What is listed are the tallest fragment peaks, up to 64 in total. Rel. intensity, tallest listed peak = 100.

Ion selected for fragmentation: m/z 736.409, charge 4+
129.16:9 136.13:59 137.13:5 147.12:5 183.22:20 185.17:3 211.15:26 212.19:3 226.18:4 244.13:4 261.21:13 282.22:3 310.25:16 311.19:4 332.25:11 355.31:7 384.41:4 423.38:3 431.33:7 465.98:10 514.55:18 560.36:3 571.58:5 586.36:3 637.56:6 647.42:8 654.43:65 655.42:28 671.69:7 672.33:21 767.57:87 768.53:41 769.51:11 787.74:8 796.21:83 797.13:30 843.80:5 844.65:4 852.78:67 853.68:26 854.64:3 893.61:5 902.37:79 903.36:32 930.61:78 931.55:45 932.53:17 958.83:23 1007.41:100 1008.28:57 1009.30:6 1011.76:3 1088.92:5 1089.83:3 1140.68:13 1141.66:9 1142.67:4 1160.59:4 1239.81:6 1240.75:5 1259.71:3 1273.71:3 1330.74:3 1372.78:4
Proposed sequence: RVVPSDLYPLVLGFLRDNQLSEVANK
Confidence in the match: 99%
Mods: none
Monoisotopic mass: 2941.6025 Da
Matched intensity: 68%
Bond coverage: 15 of 25
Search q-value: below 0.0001
Residues the ladder does not order: R1-V3, P4-D6, G13-L15, R16-L20
Interpreted peaks:
* 147.12 = y1
* 261.21 = y2
* 332.25 = y3
* 431.33 = y4
* 560.36 = y5
* 647.42 = y6
* 1273.71 = y11
* 796.21 = y14++
* 852.78 = y15++
* 902.37 = y16++
* 958.83 = y17++
* 1007.41 = y18++
* 1088.92 = y19++
* 355.31 = b3
* 654.43 = b6
* 384.41 = b7++
* 930.61 = b8
* 465.98 = b8++
* 514.55 = b9++
* 1140.68 = b10
* 1239.81 = b11
* 244.13 = y2-NH3
* 129.16 = a1 or y1-H2O
* 767.57 = y13++ or b7
* 136.13 = imm Y
* 655.42 = b6 13C
* 931.55 = b8 13C
* 1141.66 = b10 13C
* 1240.75 = b11 13C

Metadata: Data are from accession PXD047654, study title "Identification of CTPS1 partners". Source organism: Homo sapiens. Experimental condition: strain: HEK293T; material: cells; extract: GFP-Trap immunoprecipitate, on-bead tryptic digest. Digest: trypsin. Acquisition: HCD on Orbitrap Fusion. Fragment m/z values are accurate only to about 0.5.